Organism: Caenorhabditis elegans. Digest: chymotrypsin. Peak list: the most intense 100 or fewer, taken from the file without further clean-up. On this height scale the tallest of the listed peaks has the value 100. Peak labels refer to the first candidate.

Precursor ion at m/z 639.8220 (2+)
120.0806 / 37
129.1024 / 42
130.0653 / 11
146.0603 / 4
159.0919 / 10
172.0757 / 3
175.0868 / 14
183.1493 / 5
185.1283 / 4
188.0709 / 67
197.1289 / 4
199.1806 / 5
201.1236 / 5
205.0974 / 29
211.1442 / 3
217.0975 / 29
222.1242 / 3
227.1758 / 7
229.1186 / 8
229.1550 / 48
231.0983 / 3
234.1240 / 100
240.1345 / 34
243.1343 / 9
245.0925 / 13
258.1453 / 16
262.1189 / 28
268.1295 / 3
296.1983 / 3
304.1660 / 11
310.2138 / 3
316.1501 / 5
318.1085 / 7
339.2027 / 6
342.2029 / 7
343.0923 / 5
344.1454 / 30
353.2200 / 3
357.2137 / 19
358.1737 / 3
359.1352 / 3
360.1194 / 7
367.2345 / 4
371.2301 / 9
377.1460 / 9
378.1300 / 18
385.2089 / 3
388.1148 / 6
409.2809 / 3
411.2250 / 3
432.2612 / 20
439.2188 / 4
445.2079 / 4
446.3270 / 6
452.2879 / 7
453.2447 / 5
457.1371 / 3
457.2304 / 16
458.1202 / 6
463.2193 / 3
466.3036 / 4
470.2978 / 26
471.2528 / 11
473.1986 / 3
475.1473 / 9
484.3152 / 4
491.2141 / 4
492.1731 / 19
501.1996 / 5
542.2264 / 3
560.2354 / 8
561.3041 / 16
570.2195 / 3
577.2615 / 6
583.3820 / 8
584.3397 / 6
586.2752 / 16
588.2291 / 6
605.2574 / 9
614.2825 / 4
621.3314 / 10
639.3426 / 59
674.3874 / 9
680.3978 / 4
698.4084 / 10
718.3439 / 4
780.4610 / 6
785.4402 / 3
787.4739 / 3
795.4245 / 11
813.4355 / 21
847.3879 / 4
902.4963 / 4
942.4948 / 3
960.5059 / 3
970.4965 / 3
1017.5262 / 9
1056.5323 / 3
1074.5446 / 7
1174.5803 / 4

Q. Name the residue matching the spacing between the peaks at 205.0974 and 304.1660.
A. It works out to 99.0686, which fits valine (V) (residue mass 99.0684).

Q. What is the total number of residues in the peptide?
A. It has 10 residues.

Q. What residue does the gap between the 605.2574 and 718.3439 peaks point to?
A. The observed gap, 113.0865, agrees with the residue mass of leucine or isoleucine (L/I), 113.0841.

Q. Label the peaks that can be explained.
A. y(1) 205.10 | y(2) 304.17 | y(3) 432.26 | y(4) 561.30 | y(5) 674.39 | y(6) 787.47 | y(7) 902.50 | y(8) 1017.53 | b(2) 262.12 | b(3) 377.15 | b(4) 492.17 | b(5) 605.26 | b(6) 718.34 | b(7) 847.39 | b(9) 1074.54 | b(2)-NH3 245.09 | b(3)-H2O 359.14 | b(3)-NH3 360.12 | b(4)-NH3 475.15 | b(5)-NH3 588.23 | b(9)-H2O 1056.53 | a(2) 234.12 | a(5) 577.26 | int. EKV-H2O 339.20 | int. DLL 342.20 | int. DDL 344.15 | int. LEK-H2O 353.22 | int. EKV 357.21 | int. LEK 371.23 | int. FDD 378.13 | int. DDLL 457.23 | int. LEKV 470.30 | int. LLEK 484.32 | int. FDDL 491.21 | imm(F) 120.08 | imm(W) 159.09

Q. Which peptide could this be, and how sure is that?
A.
- NFDDLLEKVW (very high)

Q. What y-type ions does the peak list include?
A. y1, y2, y3, y4, y5, y6, y7 and y8.